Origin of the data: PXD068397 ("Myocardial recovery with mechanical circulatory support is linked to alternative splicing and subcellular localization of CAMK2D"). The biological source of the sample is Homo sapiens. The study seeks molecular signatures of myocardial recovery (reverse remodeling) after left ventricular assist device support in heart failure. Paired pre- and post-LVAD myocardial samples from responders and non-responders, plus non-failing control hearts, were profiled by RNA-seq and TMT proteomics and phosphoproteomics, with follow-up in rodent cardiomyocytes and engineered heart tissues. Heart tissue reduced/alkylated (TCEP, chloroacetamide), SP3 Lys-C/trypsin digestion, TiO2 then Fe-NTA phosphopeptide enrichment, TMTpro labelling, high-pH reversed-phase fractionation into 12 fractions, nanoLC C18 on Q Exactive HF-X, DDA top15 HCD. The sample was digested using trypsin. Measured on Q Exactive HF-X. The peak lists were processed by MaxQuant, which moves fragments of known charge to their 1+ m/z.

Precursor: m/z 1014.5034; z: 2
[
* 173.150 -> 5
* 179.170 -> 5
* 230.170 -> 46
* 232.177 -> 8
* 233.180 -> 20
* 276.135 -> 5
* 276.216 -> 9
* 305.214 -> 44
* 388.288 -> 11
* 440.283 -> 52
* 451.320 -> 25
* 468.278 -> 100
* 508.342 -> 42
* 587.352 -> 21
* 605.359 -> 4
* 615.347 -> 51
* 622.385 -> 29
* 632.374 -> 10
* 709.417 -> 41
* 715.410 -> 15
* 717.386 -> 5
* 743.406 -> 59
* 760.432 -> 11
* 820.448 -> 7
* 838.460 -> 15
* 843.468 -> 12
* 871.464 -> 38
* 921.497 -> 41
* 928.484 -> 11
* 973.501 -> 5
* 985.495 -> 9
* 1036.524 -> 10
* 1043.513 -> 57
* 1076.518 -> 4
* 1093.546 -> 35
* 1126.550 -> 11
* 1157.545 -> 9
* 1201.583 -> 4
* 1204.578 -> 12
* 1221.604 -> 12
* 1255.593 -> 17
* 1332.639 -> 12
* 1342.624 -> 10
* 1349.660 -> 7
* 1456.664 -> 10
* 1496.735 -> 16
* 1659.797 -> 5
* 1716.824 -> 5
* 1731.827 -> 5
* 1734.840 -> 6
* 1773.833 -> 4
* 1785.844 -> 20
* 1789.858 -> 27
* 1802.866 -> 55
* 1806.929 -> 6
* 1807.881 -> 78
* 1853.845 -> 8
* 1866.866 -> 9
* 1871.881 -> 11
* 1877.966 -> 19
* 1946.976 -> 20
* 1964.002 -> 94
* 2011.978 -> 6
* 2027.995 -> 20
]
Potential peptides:
1. (tmtpro)-YFQQGDM(ox)ESNGK(tmtpro) [99%]
Formula: C75[13C]14H136N18[15N]4O29S; Calculated monoisotopic mass: 2026.9915 Da; Explained intensity: 60%; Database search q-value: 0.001; Species: Homo sapiens; Precursor neutral mass: 2026.992 Da; Cleavage: one end was not made by the enzyme; Residues whose order the peaks leave open: none
Peak assignments:
- internal-FQ, 276.14
- tag ion, 305.21
- a1, 440.28
- y1, 451.32
- b1, 468.28
- y2, 508.34
- a2, 587.35
- y3-NH3, 605.36
- b2, 615.35
- y3, 622.39
- y4, 709.42
- a3, 715.41
- b3, 743.41
- y5-H2O, 820.45
- y5, 838.46
- a4, 843.47
- b4, 871.46
- y6-CH4SO, 921.50
- b5, 928.48
- y6, 985.50
- y7-CH4SO, 1036.52
- b6, 1043.51
- y8-CH4SO, 1093.55
- b7-CH4SO, 1126.55
- y8, 1157.55
- y9-CH4SO, 1221.60
- b8-CH4SO, 1255.59
- b9-CH4SO, 1342.62
- y10-CH4SO, 1349.66
- b10-CH4SO, 1456.66
- y11-CH4SO, 1496.74
- precursor, 2028.00